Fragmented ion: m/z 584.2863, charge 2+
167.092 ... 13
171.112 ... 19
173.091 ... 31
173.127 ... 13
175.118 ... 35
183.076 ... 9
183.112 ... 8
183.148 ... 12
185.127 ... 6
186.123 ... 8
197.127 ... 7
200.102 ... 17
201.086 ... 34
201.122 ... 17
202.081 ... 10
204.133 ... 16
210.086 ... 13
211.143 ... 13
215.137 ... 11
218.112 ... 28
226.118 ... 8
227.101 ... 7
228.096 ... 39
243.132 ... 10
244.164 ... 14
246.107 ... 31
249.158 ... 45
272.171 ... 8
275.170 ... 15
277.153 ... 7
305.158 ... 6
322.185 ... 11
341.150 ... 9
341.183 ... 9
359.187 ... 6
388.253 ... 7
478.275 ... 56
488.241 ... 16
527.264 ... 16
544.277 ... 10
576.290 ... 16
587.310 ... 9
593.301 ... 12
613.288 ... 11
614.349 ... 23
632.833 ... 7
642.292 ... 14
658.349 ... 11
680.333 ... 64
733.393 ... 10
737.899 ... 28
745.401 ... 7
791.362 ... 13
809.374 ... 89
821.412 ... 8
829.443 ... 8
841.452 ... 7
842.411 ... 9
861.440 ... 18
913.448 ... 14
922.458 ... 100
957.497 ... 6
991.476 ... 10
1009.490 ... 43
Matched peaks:
173.127: int(SL-CO)
175.118: y1
183.112: int(SL-H2O)
201.122: int(SL)
215.137: int(LE-CO)
218.112: a2
228.096: b2-H2O
243.132: int(LE)
246.107: b2
305.158: y2-NH3
322.185: y2
341.183: b3-H2O
359.187: b3
478.275: y4
593.301: y5
680.333: y6
791.362: y7-H2O
809.374: y7
922.458: y8
991.476: y9-H2O
1009.490: y9
ID: (+57.02)-TSLESDGVFR
ID confidence: 90%
Alternatives: nothing close
PTMs: carbamidomethylation on the N-terminus; Formula: C49H78N14O19; Calculated monoisotopic mass: 1166.5568 Da; Backbone bonds with an ion: 8 of 9; Measured neutral mass: 1166.558 Da

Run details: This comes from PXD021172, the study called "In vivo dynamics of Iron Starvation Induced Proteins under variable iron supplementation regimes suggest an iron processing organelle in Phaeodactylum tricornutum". Species sampled: Phaeodactylum tricornutum. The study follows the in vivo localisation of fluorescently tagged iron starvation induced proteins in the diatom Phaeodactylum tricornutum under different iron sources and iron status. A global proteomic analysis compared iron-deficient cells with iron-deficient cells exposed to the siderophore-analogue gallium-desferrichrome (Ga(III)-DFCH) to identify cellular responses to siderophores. Conditions of this sample: material: cells. The protease here was trypsin. Data acquired on Q Exactive Plus.